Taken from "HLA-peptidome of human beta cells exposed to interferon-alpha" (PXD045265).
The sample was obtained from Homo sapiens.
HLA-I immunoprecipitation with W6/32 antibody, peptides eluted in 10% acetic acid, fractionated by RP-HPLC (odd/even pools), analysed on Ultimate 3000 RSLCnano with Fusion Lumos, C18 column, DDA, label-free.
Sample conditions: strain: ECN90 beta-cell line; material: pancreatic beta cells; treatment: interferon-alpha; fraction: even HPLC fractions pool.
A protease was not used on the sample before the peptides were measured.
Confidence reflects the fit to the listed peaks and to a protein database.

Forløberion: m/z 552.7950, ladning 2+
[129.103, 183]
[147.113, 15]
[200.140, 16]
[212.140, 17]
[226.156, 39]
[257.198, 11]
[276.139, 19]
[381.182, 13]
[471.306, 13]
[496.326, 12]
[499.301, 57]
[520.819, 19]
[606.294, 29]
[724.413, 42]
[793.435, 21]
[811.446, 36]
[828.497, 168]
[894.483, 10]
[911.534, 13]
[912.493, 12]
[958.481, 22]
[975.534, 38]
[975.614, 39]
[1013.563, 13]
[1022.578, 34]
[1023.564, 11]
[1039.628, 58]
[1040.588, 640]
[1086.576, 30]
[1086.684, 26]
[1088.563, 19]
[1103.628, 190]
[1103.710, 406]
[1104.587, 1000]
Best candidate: RTQLPQSM(ox)K
Match probability: 0.90
Runners-up: n/a
Formula: C45H81N15O15S
Theoretical neutral mass: 1103.5757 Da
Error: -0.3 ppm
Explained intensity: 45%
Organism: Homo sapiens
Neutral mass: 1103.575 Da
Residues whose order the peaks leave open: R1-L4, P5-Q6
Annotated peaks:
[129.103, 183] y1-H2O
[147.113, 15] y1
[200.140, 16] unknown
[212.140, 17] unknown
[226.156, 39] unknown
[257.198, 11] unknown
[276.139, 19] y2-H2O
[381.182, 13] y3
[471.306, 13] a4
[496.326, 12] unknown
[499.301, 57] b4
[520.819, 19] unknown
[606.294, 29] y5
[724.413, 42] b6
[793.435, 21] b7-H2O
[811.446, 36] b7
[828.497, 168] unknown
[894.483, 10] b8-CH4SO
[911.534, 13] unknown
[912.493, 12] unknown
[958.481, 22] b8
[975.534, 38] unknown
[975.614, 39] unknown
[1013.563, 13] unknown
[1022.578, 34] unknown
[1023.564, 11] unknown
[1039.628, 58] unknown
[1040.588, 640] unknown
[1086.576, 30] unknown
[1086.684, 26] unknown
[1088.563, 19] unknown
[1103.628, 190] unknown
[1103.710, 406] unknown
[1104.587, 1000] parent